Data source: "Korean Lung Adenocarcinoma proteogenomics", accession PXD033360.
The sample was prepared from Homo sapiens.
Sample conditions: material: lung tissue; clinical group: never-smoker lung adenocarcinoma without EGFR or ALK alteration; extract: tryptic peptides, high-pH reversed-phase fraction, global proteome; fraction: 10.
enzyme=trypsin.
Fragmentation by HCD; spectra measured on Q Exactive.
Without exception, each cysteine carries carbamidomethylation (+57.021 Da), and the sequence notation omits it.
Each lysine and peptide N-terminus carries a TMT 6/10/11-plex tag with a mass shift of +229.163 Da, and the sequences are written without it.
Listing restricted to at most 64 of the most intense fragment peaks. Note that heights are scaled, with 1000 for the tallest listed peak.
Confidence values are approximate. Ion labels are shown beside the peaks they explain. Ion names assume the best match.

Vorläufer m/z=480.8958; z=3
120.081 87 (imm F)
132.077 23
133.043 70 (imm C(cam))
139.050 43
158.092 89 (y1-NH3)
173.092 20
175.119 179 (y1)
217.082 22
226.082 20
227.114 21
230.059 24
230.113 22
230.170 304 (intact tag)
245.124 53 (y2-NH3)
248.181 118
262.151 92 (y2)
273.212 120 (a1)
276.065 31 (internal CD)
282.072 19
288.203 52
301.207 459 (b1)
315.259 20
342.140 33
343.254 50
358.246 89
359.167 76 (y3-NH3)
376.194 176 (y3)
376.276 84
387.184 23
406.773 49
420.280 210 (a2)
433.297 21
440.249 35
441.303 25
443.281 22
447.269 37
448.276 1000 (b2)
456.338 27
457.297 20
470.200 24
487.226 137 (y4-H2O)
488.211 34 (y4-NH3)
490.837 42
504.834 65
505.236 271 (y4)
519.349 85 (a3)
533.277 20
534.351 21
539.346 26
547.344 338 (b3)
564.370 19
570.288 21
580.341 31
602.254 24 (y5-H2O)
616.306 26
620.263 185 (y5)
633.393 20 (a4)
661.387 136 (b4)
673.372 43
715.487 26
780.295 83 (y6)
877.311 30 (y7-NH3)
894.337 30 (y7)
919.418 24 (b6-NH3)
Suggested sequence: AFVNCDENSR
Reliability: 0.99
Formula: C56[13C]4H94N17[15N]O21S
Calculated mass: 1439.6666 Da
Precursor error: -0.7 ppm
Bond coverage: 9 of 9
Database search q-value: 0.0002
Precursor neutral mass: 1439.666 Da
Residues whose order the peaks leave open: none